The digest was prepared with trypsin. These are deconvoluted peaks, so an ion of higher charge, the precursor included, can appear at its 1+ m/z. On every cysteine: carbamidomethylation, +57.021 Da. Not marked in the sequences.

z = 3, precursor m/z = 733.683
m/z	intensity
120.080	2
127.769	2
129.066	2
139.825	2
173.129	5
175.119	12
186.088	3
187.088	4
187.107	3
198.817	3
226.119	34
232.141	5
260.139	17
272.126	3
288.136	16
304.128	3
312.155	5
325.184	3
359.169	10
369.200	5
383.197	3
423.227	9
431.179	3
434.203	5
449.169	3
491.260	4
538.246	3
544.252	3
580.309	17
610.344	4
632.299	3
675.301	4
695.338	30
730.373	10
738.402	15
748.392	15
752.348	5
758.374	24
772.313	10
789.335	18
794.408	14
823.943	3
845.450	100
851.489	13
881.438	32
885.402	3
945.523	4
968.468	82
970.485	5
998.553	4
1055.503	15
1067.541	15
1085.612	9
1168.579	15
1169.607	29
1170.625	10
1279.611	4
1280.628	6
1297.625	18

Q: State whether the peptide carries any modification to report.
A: No modification to report.

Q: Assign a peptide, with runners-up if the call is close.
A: TWAMANNIETVSSVDEIYR
Reliability: high, 99%

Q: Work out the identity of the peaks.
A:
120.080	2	?
127.769	2	?
129.066	2	?
139.825	2	?
173.129	5	?
175.119	12	y_1
186.088	3	int AN
187.088	4	?
187.107	3	int VS
198.817	3	?
226.119	34	?
232.141	5	?
260.139	17	a_2
272.126	3	?
288.136	16	b_2
304.128	3	?
312.155	5	?
325.184	3	?
359.169	10	b_3
369.200	5	?
383.197	3	?
423.227	9	?
431.179	3	int SVDE
434.203	5	?
449.169	3	?
491.260	4	?
538.246	3	?
544.252	3	?
580.309	17	y_4
610.344	4	?
632.299	3	?
675.301	4	b_6
695.338	30	y_5
730.373	10	?
738.402	15	?
748.392	15	?
752.348	5	?
758.374	24	?
772.313	10	b_7-NH3
789.335	18	b_7
794.408	14	y_6
823.943	3	?
845.450	100	?
851.489	13	?
881.438	32	y_7
885.402	3	b_8-NH3
945.523	4	?
968.468	82	y_8
970.485	5	?
998.553	4	?
1055.503	15	?
1067.541	15	y_9
1085.612	9	?
1168.579	15	y_10
1169.607	29	?
1170.625	10	?
1279.611	4	y_11-H2O
1280.628	6	?
1297.625	18	y_11